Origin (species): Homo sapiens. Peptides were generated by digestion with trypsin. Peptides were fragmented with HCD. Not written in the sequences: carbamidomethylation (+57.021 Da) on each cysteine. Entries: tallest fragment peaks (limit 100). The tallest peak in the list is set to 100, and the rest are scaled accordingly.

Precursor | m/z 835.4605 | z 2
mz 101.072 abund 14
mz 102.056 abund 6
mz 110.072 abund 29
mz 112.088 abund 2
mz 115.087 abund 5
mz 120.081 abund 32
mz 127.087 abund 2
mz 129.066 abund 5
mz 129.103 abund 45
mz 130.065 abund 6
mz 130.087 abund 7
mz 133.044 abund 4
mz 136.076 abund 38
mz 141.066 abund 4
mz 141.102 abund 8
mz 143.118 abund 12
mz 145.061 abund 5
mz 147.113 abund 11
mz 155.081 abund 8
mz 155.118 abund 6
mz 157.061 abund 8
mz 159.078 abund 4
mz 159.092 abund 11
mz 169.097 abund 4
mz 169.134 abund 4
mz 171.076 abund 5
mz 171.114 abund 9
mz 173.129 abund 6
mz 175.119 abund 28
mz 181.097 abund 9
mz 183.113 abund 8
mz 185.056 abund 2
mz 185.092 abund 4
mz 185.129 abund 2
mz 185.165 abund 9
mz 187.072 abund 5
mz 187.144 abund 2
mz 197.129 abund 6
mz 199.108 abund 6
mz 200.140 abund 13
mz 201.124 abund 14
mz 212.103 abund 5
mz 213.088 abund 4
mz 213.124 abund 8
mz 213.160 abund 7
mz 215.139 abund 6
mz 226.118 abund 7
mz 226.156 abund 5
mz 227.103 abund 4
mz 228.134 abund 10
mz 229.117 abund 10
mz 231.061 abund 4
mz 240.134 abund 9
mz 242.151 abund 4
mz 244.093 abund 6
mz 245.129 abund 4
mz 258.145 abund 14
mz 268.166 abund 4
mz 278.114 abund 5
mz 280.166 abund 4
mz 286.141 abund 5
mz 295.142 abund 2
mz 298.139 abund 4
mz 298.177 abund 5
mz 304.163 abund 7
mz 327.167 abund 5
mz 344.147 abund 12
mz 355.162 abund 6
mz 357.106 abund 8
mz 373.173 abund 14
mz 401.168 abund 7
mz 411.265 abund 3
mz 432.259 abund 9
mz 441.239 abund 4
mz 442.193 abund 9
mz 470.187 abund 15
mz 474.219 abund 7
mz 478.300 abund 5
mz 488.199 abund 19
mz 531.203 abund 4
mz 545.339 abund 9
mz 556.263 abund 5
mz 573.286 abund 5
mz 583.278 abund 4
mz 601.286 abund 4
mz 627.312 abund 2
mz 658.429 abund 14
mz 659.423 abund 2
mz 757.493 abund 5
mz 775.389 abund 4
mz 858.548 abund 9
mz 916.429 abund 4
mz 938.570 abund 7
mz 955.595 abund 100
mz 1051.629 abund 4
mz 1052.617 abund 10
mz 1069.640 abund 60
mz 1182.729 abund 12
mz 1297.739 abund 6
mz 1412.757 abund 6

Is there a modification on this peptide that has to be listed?
No modifications to list.

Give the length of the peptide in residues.
The peptide has 15 residues.

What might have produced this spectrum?
#1 SGLDDINPTVLLKER: 0.99

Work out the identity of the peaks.
  102.056 E immonium
  112.088 R-NH3 immonium
  143.118 internal GL-CO
  145.061 b(2)+
  171.114 internal GL
  173.129 internal TV-CO
  175.119 y(1)+
  181.097 internal PT-H2O
  183.113 internal TV-H2O
  185.165 internal VL-CO
  199.108 internal PT
  200.140 internal IN-CO
  201.124 internal TV
  212.103 internal NP
  213.160 internal VL
  228.134 internal IN
  229.117 internal LD
  231.061 internal DD
  240.134 b(3)-H2O+
  258.145 b(3)+
  280.166 internal PTV-H2O
  286.141 internal GLD
  298.177 internal PTV
  304.163 y(2)+
  344.147 internal LDD
  355.162 b(4)-H2O+
  373.173 b(4)+
  401.168 internal GLDD
  411.265 internal PTVL
  432.259 y(3)+
  470.187 b(5)-H2O+
  478.300 y(8)++
  488.199 b(5)+
  545.339 y(4)+
  573.286 a(6)+
  583.278 b(6)-H2O+
  601.286 b(6)+
  658.429 y(5)+
  757.493 y(6)+
  858.548 y(7)+
  938.570 y(8)-NH3+
  955.595 y(8)+
  1051.629 y(9)-H2O+
  1052.617 y(9)-NH3+
  1069.640 y(9)+
  1182.729 y(10)+
  1297.739 y(11)+
  1412.757 y(12)+

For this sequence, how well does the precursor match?
The m/z calculates to 835.4596, so the error is +1.1 ppm.

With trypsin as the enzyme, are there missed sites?
Missed sites: 1, after K13.

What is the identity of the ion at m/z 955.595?
You are looking at y(8)+ at m/z 955.595, which corresponds to the last 8 residues (PTVLLKER), charge 1+.